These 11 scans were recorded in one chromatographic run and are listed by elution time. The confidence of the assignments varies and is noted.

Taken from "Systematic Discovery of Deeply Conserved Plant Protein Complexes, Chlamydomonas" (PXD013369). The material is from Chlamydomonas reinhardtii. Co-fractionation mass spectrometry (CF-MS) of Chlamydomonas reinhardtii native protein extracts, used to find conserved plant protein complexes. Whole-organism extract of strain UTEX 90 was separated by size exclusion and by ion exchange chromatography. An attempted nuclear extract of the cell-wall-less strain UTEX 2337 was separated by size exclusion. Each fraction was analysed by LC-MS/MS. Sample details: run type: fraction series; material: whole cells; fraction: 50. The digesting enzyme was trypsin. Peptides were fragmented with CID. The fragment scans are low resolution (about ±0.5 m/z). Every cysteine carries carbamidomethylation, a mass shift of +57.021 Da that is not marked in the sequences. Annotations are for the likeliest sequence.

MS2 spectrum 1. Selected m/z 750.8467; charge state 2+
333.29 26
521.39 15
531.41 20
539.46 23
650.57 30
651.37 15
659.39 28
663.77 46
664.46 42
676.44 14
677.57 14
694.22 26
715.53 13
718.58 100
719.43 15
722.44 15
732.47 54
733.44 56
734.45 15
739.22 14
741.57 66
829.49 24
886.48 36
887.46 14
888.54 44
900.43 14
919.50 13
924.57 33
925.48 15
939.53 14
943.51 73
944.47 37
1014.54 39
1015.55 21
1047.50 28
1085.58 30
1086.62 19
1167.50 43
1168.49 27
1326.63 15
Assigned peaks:
333.29 → y(2) +WK
676.44 → y(5) +DLD
919.50 → y(7) +KD
939.53 → b(9)
1167.50 → b(11) +LD
659.39 → y(5)-17
741.57 → prec-18^2+
1168.49 → b(11) isotope
Assignment: SGAM(ox)FAKDDLDWK isolated at M+1 0.45

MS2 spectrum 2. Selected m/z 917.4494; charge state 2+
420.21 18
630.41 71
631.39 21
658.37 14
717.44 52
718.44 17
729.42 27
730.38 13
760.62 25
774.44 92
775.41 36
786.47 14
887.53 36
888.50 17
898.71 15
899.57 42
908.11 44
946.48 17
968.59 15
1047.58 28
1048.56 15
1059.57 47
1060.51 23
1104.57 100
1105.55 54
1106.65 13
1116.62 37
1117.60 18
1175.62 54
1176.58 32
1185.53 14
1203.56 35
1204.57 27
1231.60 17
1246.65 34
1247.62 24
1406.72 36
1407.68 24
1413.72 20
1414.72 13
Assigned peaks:
420.21 → y(4)
630.41 → y(6) +PL
717.44 → y(7) +S
774.44 → y(8) +G
887.53 → y(9) +I
1047.58 → y(10) +C
1104.57 → y(11) +G
1175.62 → y(12) +A
1246.65 → y(13) +A
1406.72 → y(14) +C
760.62 → y(15)^2+ +I
658.37 → b(6)
729.42 → b(7) +A
786.47 → b(8) +G
946.48 → b(9) +C
1059.57 → b(10) +I
1116.62 → b(11) +G
1203.56 → b(12) +S
1413.72 → b(14) +PL
1185.53 → b(12)-18
908.11 → prec-18^2+
631.39 → y(6) isotope
718.44 → y(7) isotope
730.38 → b(7) isotope
775.41 → y(8) isotope
888.50 → y(9) isotope
1048.56 → y(10) isotope
1060.51 → b(10) isotope
1105.55 → y(11) isotope
1117.60 → b(11) isotope
1176.58 → y(12) isotope
1204.57 → b(12) isotope
1247.62 → y(13) isotope
1407.68 → y(14) isotope
1414.72 → b(14) isotope
Assignment: ALEICAAGCIGSPLSADK isolated at M+1 0.99
Cleavages seen: 11 of 17 | Protein's organism: Chlamydomonas reinhardtii

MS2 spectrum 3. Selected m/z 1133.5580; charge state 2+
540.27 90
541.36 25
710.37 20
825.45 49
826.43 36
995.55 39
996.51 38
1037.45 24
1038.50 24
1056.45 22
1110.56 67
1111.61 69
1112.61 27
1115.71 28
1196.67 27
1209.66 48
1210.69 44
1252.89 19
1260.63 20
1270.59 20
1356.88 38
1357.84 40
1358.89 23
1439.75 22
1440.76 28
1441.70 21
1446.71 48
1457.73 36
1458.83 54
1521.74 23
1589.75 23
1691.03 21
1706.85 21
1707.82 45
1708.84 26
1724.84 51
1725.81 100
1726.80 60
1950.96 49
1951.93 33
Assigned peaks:
540.27 → y(5)
710.37 → y(7) +GL
825.45 → y(8) +D
995.55 → y(10) +GI
1110.56 → y(11) +D
1209.66 → y(12) +V
1356.88 → y(13) +F
1457.73 → y(14) +T
1724.84 → b(16)
1440.76 → y(14)-17
1037.45 → b(9)-18
1038.50 → b(9)-17
1706.85 → b(16)-18
1439.75 → b(13) or y(14)-18
541.36 → y(5) isotope
1210.69 → y(12) isotope
1357.84 → y(13) isotope
1441.70 → y(14)-17 isotope
Assignment: VTQESMMTFVDGIDGLPQPAK isolated at M+2 0.80; alternatively VTQ(deam)ESMMTFVDGIDGLPQPAK isolated at M+1 0.10
The 1 Da shift has two readings: isotope or deamidation.
Protein's organism: Chlamydomonas reinhardtii

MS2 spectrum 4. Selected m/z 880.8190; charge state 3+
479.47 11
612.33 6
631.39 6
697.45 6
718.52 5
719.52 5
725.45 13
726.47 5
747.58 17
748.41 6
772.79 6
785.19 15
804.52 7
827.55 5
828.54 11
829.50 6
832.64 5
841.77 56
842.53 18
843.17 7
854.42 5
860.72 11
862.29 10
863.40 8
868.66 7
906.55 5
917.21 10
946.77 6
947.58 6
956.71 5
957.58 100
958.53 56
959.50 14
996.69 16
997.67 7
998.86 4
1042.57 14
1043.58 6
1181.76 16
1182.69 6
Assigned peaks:
860.72 → y(8)
828.54 → b(7)
785.19 → b(15)^2+
747.58 → b(14)-18^2+
479.47 → y(9)^2+ or b(8)^2+
841.77 → y(17)^2+ or b(16)^2+
957.58 → y(9) or b(8)
829.50 → b(7) isotope
Assignment: VFLQLQVEPPTTTGGIPATIEAVEK isolated at M+2 0.55

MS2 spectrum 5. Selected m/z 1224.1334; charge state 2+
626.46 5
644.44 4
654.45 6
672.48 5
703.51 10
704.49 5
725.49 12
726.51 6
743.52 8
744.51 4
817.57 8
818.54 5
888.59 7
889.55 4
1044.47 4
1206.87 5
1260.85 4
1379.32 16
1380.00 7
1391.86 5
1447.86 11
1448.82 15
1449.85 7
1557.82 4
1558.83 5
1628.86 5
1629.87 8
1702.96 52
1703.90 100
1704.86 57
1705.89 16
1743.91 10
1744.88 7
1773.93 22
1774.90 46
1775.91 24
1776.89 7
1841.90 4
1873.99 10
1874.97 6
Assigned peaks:
703.51 → y(6)
818.54 → y(7) +N(deam)
889.55 → y(8) +A
1260.85 → y(11) +EEI
1391.86 → y(12) +M
1448.82 → y(13) +G
1703.90 → y(16) +PSA
1774.90 → y(17) +A
1873.99 → y(18) +V
672.48 → b(7)
743.52 → b(8) +A
1557.82 → b(16)
1628.86 → b(17) +A
1743.91 → b(18) +N(deam)
654.45 → b(7)-18
725.49 → b(8)-18
644.44 → a(7)
704.49 → y(6) isotope
726.51 → b(8)-18 isotope
744.51 → b(8) isotope
1449.85 → y(13) isotope
1704.86 → y(16) isotope
1744.88 → b(18) isotope
1775.91 → y(17) isotope
1874.97 → y(18) isotope
Assignment: GTAVMLVAPSAGMEEIAN(deam)PFLQAK isolated at M+1 0.70; alternatively GTAVMLVAPSAGMEEIANPFLQAK isolated at M+2 0.15
The 1 Da shift has two readings: isotope or deamidation.
Protein's organism: Chlamydomonas reinhardtii

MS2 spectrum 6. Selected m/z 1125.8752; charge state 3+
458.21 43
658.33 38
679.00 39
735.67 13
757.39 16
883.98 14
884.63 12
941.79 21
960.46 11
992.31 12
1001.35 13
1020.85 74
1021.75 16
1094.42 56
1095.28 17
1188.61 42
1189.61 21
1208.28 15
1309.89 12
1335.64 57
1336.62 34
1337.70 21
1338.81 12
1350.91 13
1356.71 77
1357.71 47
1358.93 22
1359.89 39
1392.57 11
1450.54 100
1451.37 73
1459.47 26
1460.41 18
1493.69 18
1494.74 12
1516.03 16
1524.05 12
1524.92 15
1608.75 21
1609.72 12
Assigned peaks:
458.21 → y(4)
658.33 → y(6) +TV
757.39 → y(7) +V
1356.71 → y(13)
679.00 → y(13)^2+
735.67 → y(14)^2+ +L
883.98 → y(17)^2+ +PLS
941.79 → y(18)^2+ +D
992.31 → y(19)^2+ +T
1020.85 → y(20)^2+ +G
1094.42 → y(21)^2+ +F
1208.28 → y(23)^2+ +EV
960.46 → b(8)
1188.61 → b(10) +EV
1335.64 → b(11) +F
1392.57 → b(12) +G
1493.69 → b(13) +T
1608.75 → b(14) +D
1309.89 → b(24)^2+
1459.47 → b(27)^2+ +VTV
1524.05 → b(28)^2+ +E
1450.54 → b(27)-18^2+
1189.61 → b(10) isotope
1336.62 → b(11) isotope
1357.71 → y(13) isotope
1609.72 → b(14) isotope
Assignment: AMSPQWCVEVFGTDPLSLPQDTSAVTVEPGR isolated at M+1 0.90
Cleavages seen: 12 of 30 | Protein's organism: Chlamydomonas reinhardtii

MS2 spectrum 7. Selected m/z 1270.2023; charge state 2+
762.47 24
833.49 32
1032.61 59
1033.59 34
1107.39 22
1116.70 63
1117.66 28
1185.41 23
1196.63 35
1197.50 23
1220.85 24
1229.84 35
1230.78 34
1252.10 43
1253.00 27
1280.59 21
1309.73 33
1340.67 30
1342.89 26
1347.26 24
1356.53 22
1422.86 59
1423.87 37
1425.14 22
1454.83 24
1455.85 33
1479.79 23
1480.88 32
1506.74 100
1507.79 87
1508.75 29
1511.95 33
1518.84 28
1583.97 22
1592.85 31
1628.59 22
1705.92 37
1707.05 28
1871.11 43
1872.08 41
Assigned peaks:
833.49 → y(9)
1116.70 → y(12) +GLI
1229.84 → y(13) +L
1342.89 → y(14) +L
1455.85 → y(15) +L
1583.97 → y(16) +Q
1871.11 → y(19) +GTE
1196.63 → b(11)
1309.73 → b(12) +L
1422.86 → b(13) +L
1479.79 → b(14) +G
1592.85 → b(15) +L
1705.92 → b(16) +I
1107.39 → y(22)-18^2+
1117.66 → y(12) isotope
1197.50 → b(11) isotope
1423.87 → b(13) isotope
1707.05 → b(16) isotope
1872.08 → y(19) isotope
Assignment: LGHNFVGTEQLLLGLIGESTGIAAK isolated at M+1 0.90
Cleavages seen: 9 of 24 | Protein's organism: Chlamydomonas reinhardtii

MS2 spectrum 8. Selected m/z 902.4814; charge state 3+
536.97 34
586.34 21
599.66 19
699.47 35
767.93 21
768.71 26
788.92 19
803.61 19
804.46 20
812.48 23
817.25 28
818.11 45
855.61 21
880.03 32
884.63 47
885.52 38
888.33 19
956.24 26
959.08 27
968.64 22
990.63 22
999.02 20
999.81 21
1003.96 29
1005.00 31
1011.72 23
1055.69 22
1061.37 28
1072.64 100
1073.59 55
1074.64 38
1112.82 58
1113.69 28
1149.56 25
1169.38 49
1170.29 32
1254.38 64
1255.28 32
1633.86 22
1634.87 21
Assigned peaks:
586.34 → y(5)
699.47 → y(6) +I
812.48 → y(7) +I
1072.64 → y(9) +PY
536.97 → y(9)^2+
999.02 → y(17)^2+
1112.82 → y(19)^2+ +NI
1169.38 → y(20)^2+ +I
1254.38 → y(22)^2+ +GL
1633.86 → b(15)
1003.96 → b(18)^2+ +PYI
1055.69 → b(10) or y(18)^2+
1073.59 → y(9) isotope
1634.87 → b(15) isotope
Assignment: VVGLINIQFAVQDDVPYIIEANPR + a sodium ion in place of a proton (+21.982 Da) (site open) 0.40

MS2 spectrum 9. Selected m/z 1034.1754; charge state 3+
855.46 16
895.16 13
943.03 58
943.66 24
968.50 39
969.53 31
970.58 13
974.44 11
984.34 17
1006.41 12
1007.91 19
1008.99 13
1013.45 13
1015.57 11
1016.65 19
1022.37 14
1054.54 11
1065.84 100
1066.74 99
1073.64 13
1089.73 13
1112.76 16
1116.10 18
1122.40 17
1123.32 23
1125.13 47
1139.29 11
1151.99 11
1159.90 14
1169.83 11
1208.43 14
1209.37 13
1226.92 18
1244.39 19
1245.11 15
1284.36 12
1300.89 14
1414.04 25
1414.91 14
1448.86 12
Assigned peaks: none
Assignment: unknown

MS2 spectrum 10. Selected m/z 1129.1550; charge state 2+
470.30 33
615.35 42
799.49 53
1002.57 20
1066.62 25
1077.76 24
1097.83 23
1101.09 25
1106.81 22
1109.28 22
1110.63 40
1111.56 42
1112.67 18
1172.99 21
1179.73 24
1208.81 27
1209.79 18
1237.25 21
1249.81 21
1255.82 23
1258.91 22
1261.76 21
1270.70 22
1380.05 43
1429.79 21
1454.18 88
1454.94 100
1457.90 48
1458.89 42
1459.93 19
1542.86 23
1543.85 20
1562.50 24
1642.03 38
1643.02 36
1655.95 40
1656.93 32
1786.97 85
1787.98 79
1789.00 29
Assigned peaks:
470.30 → y(4)
1077.76 → y(9)
1261.76 → y(11) +AL
1457.90 → y(13) +PV
1642.03 → y(15) +AI
615.35 → b(5)
799.49 → b(7) +AI
1066.62 → b(10) +PVA
1179.73 → b(11) +L
1429.79 → b(13) +SY
1542.86 → b(14) +L
1655.95 → b(15) +I
1786.97 → b(16) +M
1249.81 → b(12)-17
1458.89 → y(13) isotope
1543.85 → b(14) isotope
1643.02 → y(15) isotope
1656.93 → b(15) isotope
1787.98 → b(16) isotope
Assignment: IRTEDAIPVALSYLIMPLLK isolated at M+1 0.90
Cleavages seen: 9 of 19 | Protein's organism: Chlamydomonas reinhardtii

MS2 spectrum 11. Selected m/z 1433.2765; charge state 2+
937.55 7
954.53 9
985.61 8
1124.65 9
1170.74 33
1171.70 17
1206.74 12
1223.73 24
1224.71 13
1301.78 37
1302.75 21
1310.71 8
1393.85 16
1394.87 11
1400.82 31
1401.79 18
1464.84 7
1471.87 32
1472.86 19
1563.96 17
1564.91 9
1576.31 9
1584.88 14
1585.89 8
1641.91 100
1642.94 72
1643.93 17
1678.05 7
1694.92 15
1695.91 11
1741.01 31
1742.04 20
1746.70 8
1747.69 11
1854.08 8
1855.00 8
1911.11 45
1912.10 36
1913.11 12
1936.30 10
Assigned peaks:
985.61 → y(9)
1170.74 → y(11) +GQ
1301.78 → y(12) +M
1400.82 → y(13) +V
1471.87 → y(14) +A
1584.88 → y(15) +L
1641.91 → y(16) +G
1741.01 → y(17) +V
1854.08 → y(18) +L
1911.11 → y(19) +G
954.53 → b(10)
1124.65 → b(12) +GL
1223.73 → b(13) +V
1393.85 → b(15) +GL
1464.84 → b(16) +A
1563.96 → b(17) +V
1694.92 → b(18) +M
937.55 → b(10)-17
1206.74 → b(13)-17
1678.05 → b(18)-17
1171.70 → y(11) isotope
1224.71 → b(13) isotope
1302.75 → y(12) isotope
1394.87 → b(15) isotope
1401.79 → y(13) isotope
1472.86 → y(14) isotope
1564.91 → b(17) isotope
1585.89 → y(15) isotope
1642.94 → y(16) isotope
1695.91 → b(18) isotope
1742.04 → y(17) isotope
1855.00 → y(18) isotope
1912.10 → y(19) isotope
Assignment: GNAPMAVAEIGLVGLAVMGQNLALNIAEK isolated at M+1 0.90
Cleavages seen: 10 of 28 | Protein's organism: Chlamydomonas reinhardtii